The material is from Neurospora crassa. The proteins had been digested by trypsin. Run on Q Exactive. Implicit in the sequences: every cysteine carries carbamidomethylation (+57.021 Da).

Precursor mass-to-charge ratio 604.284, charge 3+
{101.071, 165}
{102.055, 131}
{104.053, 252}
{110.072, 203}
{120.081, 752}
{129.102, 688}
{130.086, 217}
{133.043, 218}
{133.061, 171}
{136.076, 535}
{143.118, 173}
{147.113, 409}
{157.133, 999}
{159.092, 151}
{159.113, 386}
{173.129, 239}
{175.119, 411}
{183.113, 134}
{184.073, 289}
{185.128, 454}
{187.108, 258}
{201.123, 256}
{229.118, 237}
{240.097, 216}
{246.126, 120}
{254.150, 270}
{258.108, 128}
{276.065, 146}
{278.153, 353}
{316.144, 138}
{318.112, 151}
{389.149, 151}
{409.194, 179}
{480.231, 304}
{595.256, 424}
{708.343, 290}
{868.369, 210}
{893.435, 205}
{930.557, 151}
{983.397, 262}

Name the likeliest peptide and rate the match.
ALSVEQSLDCLDAMMK (99%)

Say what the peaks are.
101.071	immonium Q
102.055	immonium E
104.053	immonium M
129.102	y1-H2O
130.086	y1-NH3
133.043	immonium C(cam)
147.113	y1
157.133	a2
159.113	int. SV-CO
173.129	int. LS-CO
183.113	int. LS-H2O
185.128	b2
187.108	int. SV
201.123	int. LS
229.118	int. VE
240.097	int. EQ-H2O
254.150	b3-H2O
258.108	int. EQ
276.065	int. DC
278.153	y2
318.112	int. DAM
389.149	int. LDC
409.194	y3
480.231	y4
595.256	y5
708.343	y6
868.369	y7
983.397	y8

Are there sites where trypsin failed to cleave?
None present.